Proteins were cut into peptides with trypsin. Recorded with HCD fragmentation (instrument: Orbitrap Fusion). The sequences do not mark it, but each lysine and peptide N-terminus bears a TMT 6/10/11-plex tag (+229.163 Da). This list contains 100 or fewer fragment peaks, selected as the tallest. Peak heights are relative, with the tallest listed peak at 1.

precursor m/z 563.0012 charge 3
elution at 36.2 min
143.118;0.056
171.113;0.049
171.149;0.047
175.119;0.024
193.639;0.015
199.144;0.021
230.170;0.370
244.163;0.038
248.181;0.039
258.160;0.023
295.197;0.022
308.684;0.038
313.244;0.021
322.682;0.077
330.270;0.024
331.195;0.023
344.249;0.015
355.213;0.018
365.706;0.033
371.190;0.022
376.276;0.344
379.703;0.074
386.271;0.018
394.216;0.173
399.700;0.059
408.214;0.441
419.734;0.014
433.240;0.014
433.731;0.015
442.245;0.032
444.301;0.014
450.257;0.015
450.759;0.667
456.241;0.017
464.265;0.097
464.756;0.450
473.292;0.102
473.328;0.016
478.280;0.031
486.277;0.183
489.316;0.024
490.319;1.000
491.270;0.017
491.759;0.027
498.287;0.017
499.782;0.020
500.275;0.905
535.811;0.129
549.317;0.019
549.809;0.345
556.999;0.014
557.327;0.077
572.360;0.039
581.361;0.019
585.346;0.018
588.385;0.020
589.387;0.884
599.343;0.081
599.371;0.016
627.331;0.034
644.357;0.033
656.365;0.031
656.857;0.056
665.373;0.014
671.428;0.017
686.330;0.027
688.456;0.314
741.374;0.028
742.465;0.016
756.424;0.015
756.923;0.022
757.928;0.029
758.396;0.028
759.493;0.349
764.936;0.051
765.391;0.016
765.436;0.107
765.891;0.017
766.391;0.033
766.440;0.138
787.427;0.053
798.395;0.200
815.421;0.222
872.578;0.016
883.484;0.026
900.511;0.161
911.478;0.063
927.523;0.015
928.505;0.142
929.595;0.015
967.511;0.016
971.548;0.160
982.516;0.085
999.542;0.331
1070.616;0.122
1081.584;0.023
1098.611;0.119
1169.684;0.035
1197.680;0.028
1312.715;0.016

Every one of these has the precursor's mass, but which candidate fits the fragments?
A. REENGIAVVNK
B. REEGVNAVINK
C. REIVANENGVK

It's A: REENGIAVVNK. Matched b and y ions per candidate: 26 for A, 10 for B and 5 for C.

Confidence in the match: firm
Explained peaks:
m/z 143.118: int(GI-CO)
m/z 171.113: int(GI)
m/z 171.149: int(VV-CO)
m/z 193.639: b1^2
m/z 199.144: int(VV)
m/z 230.170: intact tag
m/z 258.160: b2^2
m/z 295.197: y3^2
m/z 322.682: b3^2
m/z 371.190: b4-NH3^2
m/z 376.276: y1
m/z 379.703: b4^2
m/z 386.271: b1
m/z 399.700: b5-NH3^2
m/z 408.214: b5^2
m/z 456.241: b6-NH3^2
m/z 464.756: b6^2
m/z 473.292: y2-NH3
m/z 490.319: y2
m/z 491.270: b7-H2O^2
m/z 491.759: b7-NH3^2
m/z 498.287: b2-NH3
m/z 500.275: b7^2
m/z 549.809: b8^2
m/z 556.999: precursor-H2O^3
m/z 557.327: precursor-NH3^3
m/z 572.360: y3-NH3
m/z 589.387: y3
m/z 599.343: b9^2
m/z 627.331: b3-NH3
m/z 644.357: b3
m/z 656.365: b10^2
m/z 671.428: y4-NH3
m/z 688.456: y4
m/z 741.374: b4-NH3
m/z 742.465: y5-NH3
m/z 758.396: b4
m/z 759.493: y5
m/z 787.427: a5
m/z 798.395: b5-NH3
m/z 815.421: b5
m/z 872.578: y6
m/z 900.511: a6
m/z 911.478: b6-NH3
m/z 928.505: b6
m/z 929.595: y7
m/z 971.548: a7
m/z 982.516: b7-NH3
m/z 999.542: b7
m/z 1070.616: a8
m/z 1081.584: b8-NH3
m/z 1098.611: b8
m/z 1169.684: a9
m/z 1197.680: b9